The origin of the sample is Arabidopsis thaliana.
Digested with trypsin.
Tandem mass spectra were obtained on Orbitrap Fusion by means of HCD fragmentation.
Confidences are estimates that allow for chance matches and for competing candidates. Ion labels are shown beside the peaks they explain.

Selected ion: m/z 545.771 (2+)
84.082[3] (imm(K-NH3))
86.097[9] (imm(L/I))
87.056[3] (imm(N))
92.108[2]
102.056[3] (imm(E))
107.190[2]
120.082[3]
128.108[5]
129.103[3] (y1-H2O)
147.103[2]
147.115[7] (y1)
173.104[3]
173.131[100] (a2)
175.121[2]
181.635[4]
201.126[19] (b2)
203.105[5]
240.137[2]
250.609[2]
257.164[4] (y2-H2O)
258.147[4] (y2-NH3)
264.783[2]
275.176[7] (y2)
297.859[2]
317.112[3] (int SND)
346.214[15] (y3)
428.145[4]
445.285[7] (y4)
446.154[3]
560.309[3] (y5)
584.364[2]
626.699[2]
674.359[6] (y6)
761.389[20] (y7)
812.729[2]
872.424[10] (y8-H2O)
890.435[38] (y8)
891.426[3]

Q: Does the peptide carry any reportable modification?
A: No, there is none to report.

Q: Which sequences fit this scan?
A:
#1 SIESNDVAQK: 99%

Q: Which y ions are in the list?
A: y1, y2, y3, y4, y5, y6, y7 and y8.

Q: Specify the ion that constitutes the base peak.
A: What appears at m/z 173.131 is a2, namely the first 2 residues (SI), charge 1+, minus CO.